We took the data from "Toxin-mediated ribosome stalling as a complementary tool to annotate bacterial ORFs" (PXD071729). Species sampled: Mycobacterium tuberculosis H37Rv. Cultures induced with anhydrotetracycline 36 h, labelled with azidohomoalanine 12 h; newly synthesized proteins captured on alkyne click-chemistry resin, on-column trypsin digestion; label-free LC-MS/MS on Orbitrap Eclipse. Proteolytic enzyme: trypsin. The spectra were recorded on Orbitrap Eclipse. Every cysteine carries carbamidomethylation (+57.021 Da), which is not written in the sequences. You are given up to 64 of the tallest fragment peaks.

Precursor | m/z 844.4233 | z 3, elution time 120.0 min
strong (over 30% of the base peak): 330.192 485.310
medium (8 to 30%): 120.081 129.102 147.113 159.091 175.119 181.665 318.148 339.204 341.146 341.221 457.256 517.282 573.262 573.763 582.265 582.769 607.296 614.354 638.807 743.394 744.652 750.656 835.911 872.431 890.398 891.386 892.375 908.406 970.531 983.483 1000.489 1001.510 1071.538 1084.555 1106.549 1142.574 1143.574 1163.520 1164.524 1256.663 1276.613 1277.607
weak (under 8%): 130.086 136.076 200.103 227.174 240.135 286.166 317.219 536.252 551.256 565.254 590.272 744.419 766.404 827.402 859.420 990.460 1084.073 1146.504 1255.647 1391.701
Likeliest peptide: QAAHQAWDPTGLLAAQEEEPAAVK
Est. probability: 99%
Mods: none
Error: +1.1 ppm
Cleavages seen: 15 of 23
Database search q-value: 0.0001
From protein: Uncharacterized protein Rv0479c (Rv0479c, P9WKV7)
Protein positions: 78-101
Protein's organism: Mycobacterium tuberculosis
Neutral mass: 2530.248 Da
Peaks accounted for: y5 = 485.310; b11-NH3 2+ = 573.763; y8 = 872.431; b8 = 908.406; y10 = 1071.538; y11 13C = 1143.574; b8-NH3 = 891.386; y11 = 1142.574; b11 2+ 13C = 582.769; y7 = 743.394; b12 2+ = 638.807; y1 = 147.113; y9-NH3 = 983.483; b8-H2O = 890.398; b11 2+ = 582.265; b11-H2O 2+ = 573.262; y1-H2O = 129.102; internal-PAAV = 339.204; y9 = 1000.489; b6 = 607.296; b11 13C = 1164.524; b12 13C = 1277.607; b11 = 1163.520; W immonium = 159.091; b12 = 1276.613; y6 = 614.354; internal-PAA = 240.135; y12 = 1255.647; b2 = 200.103; internal-LL = 227.174; y3 = 317.219; b6-NH3 = 590.272; b5 = 536.252; b11-NH3 = 1146.504; y1-NH3 = 130.086